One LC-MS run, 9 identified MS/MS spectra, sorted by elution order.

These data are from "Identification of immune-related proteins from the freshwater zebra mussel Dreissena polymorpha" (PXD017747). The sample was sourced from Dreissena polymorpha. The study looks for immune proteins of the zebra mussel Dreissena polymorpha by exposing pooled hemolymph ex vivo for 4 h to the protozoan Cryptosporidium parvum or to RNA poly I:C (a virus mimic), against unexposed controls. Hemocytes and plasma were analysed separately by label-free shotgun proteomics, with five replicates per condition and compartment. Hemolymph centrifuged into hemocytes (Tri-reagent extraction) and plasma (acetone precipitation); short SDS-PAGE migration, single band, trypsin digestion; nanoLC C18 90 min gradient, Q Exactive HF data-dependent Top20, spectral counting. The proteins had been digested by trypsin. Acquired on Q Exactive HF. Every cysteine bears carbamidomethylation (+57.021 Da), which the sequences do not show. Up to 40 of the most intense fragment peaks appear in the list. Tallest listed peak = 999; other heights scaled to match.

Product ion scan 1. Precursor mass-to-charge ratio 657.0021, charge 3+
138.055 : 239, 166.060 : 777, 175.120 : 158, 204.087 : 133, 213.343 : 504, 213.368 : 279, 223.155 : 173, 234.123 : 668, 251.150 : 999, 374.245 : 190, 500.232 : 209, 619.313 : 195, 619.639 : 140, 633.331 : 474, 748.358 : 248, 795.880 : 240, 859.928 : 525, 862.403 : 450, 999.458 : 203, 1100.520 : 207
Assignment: IHKDVLYTHNDSGDKAR
Estimated probability: 0.99
Molecular formula: C84H133N27O28
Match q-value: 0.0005
Observed mass: 1967.984 Da
Assigned peaks: b2 = 251.15, y15²⁺ = 859.93, y6 = 633.33, y8 = 862.40, y7 = 748.36, y14²⁺ = 795.88, y9²⁺ = 500.23, y10 = 1100.52, y9 = 999.46, y3 = 374.25, a2 = 223.16, y1 = 175.12

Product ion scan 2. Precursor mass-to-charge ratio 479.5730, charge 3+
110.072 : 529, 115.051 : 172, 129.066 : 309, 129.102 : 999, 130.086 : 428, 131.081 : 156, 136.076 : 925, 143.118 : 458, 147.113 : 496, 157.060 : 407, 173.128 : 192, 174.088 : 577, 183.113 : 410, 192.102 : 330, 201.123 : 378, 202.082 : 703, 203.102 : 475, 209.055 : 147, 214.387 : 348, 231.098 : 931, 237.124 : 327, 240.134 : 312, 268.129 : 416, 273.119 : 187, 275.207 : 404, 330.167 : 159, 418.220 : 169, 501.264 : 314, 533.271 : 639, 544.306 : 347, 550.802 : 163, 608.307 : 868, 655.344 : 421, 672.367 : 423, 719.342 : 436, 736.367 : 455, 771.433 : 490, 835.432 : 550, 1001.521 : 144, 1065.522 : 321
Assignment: NSAVTEVQGM[Oxidation]EKK
Estimated probability: 0.99
Molecular formula: C58H101N17O23S
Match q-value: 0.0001
Observed mass: 1435.697 Da
Assigned peaks: y1-H2O = 129.10, y5 = 608.31, b2 = 202.08, y9²⁺ = 533.27, a2 = 174.09, y7 = 835.43, y1 = 147.11, y7-CH4SO = 771.43, y6 = 736.37, y6-NH3 = 719.34, y1-NH3 = 130.09, y6-CH4SO = 672.37, y2 = 275.21, y5-CH4SO = 544.31, y9 = 1065.52, y9-CH4SO²⁺ = 501.26, b3 = 273.12, y7²⁺ = 418.22, internal VTE = 330.17, y9-CH4SO = 1001.52

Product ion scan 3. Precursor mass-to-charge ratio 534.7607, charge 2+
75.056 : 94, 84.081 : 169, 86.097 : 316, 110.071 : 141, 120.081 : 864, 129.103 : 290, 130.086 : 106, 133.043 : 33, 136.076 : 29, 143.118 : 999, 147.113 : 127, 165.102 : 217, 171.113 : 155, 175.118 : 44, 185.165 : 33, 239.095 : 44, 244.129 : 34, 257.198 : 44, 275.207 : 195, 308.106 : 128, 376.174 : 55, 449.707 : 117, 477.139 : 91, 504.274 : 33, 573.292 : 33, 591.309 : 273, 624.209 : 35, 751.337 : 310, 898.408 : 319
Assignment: GIFCSNDKK
Estimated probability: 0.99
Molecular formula: C45H73N13O15S
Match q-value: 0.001
Observed mass: 1067.507 Da
Assigned peaks: a2 = 143.12, imm. F = 120.08, y7 = 898.41, imm. L/I = 86.10, y6 = 751.34, y1-H2O = 129.10, y5 = 591.31, y2 = 275.21, imm. K-NH3 = 84.08, b2 = 171.11, internal FC = 308.11, y1 = 147.11, y7²⁺ = 449.71, y1-NH3 = 130.09, internal CSND = 477.14, y6²⁺ = 376.17, y2-H2O = 257.20, y4-NH3²⁺ = 244.13, y5-H2O = 573.29, imm. C(cam) = 133.04, y4 = 504.27

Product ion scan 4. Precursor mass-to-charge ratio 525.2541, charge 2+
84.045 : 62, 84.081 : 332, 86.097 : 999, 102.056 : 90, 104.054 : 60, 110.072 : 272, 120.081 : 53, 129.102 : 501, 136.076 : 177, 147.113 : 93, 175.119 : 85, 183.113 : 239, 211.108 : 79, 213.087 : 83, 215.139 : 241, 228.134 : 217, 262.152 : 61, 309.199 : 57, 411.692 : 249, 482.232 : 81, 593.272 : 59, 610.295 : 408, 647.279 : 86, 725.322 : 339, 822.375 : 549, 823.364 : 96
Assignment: LNPDQGYSR
Estimated probability: 0.99
Molecular formula: C44H68N14O16
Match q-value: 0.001
Observed mass: 1048.494 Da
Assigned peaks: imm. L/I = 86.10, y7 = 822.38, y5 = 610.30, y6 = 725.32, y7²⁺ = 411.69, b2 = 228.13, imm. Y = 136.08, y1 = 175.12, internal PD = 213.09, y4 = 482.23, b2-NH3 = 211.11, imm. Q-NH3 = 84.05, y2 = 262.15, y5-NH3 = 593.27

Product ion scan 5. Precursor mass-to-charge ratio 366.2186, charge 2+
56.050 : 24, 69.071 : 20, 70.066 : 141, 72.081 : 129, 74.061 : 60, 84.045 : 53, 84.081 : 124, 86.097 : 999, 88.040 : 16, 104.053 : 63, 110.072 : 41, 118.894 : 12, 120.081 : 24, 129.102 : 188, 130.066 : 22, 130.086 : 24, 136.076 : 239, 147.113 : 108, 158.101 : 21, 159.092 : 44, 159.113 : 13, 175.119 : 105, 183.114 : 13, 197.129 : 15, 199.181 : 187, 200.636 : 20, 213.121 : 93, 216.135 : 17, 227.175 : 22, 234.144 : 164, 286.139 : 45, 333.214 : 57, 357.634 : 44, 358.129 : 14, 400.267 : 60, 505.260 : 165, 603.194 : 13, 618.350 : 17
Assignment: LLGDVSK
Estimated probability: 0.95
Molecular formula: C32H58N8O11
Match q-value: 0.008
Observed mass: 730.423 Da
Assigned peaks: imm. L/I = 86.10, y1-H2O = 129.10, a2 = 199.18, y5 = 505.26, y2 = 234.14, imm. V = 72.08, imm. K-NH3 = 84.08, y1 = 147.11, y3 = 333.21, internal LGD = 286.14, y1-NH3 = 130.09, b2 = 227.18, y6 = 618.35, y2-H2O = 216.14, imm. D = 88.04

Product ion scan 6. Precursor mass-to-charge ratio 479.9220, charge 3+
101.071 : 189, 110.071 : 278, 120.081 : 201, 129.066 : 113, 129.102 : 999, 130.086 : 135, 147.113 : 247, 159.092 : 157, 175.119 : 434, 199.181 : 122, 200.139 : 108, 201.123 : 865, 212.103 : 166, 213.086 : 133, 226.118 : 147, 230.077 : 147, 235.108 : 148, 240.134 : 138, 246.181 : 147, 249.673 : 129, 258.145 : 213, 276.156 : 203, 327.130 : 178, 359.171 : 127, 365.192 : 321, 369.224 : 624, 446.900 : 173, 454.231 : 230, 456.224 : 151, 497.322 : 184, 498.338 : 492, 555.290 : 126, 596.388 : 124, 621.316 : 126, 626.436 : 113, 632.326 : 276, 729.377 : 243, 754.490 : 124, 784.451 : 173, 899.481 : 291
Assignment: VPDNIDGMVKPPR
Estimated probability: 0.99
Molecular formula: C62H104N18O19S
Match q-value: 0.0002
Observed mass: 1436.744 Da
Assigned peaks: y3 = 369.22, y1 = 175.12, y8 = 899.48, b12²⁺ = 632.33, y4 = 497.32, internal PDN = 327.13, y7 = 784.45, y12³⁺ = 446.90, y10-NH3²⁺ = 555.29, y11²⁺ = 621.32, y5 = 596.39

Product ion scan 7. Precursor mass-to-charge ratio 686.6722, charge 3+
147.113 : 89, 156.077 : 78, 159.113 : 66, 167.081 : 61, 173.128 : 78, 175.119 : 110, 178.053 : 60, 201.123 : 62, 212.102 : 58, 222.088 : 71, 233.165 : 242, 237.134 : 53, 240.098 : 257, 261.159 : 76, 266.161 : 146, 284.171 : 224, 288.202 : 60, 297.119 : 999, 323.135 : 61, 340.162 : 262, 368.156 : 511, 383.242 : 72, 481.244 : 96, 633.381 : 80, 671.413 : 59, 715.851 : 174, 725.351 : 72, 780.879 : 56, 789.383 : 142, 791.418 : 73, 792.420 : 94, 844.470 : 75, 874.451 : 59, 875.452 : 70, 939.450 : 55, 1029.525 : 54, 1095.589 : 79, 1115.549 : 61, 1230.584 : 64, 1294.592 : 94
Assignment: [Gln->pyro-Glu]-QQGALFSLDACNHHLVHK
Estimated probability: 0.99
Molecular formula: C90H136N28O26S
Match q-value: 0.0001
Observed mass: 2056.995 Da
Assigned peaks: b3 = 297.12, b4 = 368.16, a4 = 340.16, b2 = 240.10, internal LF-CO = 233.17, y2 = 284.17, y12²⁺ = 715.85, y2-H2O = 266.16, y13²⁺ = 789.38, b5 = 481.24, y1 = 147.11, y5 = 633.38, internal SL-CO = 173.13, internal LF = 261.16, y3 = 383.24, b2-H2O = 222.09, y10 = 1230.58, internal SL = 201.12, y9 = 1115.55, a2 = 212.10, y13-NH3²⁺ = 780.88, internal VH = 237.13

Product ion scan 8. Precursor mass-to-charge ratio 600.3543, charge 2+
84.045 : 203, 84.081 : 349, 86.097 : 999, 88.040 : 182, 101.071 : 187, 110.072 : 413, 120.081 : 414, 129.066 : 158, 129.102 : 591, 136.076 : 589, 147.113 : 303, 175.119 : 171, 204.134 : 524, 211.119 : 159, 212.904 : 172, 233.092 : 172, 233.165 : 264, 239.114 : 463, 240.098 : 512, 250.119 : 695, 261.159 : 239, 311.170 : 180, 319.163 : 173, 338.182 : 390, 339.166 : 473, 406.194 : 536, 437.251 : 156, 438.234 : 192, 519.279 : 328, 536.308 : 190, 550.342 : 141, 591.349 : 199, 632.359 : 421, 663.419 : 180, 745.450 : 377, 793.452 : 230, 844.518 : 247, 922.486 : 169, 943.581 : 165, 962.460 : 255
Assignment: QQVVILISDGK
Estimated probability: 0.99
Molecular formula: C53H94N14O17
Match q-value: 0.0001
Observed mass: 1198.694 Da
Assigned peaks: imm. L/I = 86.10, y1-H2O = 129.10, y4 = 406.19, y2 = 204.13, b2-NH3 = 240.10, b3-NH3 = 339.17, b2-H2O = 239.11, y6 = 632.36, b3-H2O = 338.18, y7 = 745.45, imm. K-NH3 = 84.08, y5 = 519.28, y1 = 147.11, y8 = 844.52, imm. Q-NH3 = 84.05, precursor-H2O²⁺ = 591.35, b4-NH3 = 438.23, a1 = 101.07, imm. D = 88.04, b6-H2O = 663.42, y3 = 319.16, y9 = 943.58, b4-H2O = 437.25, b5-H2O = 550.34

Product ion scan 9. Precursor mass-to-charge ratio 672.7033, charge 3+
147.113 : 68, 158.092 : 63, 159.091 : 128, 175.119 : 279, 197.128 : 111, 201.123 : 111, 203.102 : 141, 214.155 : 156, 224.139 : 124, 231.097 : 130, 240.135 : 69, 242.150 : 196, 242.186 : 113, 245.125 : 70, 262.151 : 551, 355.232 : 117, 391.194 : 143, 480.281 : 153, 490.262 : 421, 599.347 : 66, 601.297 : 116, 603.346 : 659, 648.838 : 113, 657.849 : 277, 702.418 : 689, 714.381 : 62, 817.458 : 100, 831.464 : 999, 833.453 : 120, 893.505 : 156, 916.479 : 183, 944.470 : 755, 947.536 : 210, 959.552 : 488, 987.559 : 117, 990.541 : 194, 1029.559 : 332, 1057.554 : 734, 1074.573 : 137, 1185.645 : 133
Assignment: TEDSRLELIKEVLVESR
Estimated probability: 0.99
Molecular formula: C86H150N24O31
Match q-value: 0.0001
Observed mass: 2015.088 Da
Assigned peaks: y7 = 831.46, b8 = 944.47, b9 = 1057.55, y6 = 702.42, y5 = 603.35, y2 = 262.15, y8 = 959.55, y4 = 490.26, a9 = 1029.56, y1 = 175.12, b11²⁺ = 657.85, a8 = 916.48, y15²⁺ = 893.51, y8²⁺ = 480.28, y3 = 391.19, a2 = 203.10, b10 = 1185.65, b2 = 231.10, internal IK = 242.19, b11-H2O²⁺ = 648.84, y2-NH3 = 245.13, y1-NH3 = 158.09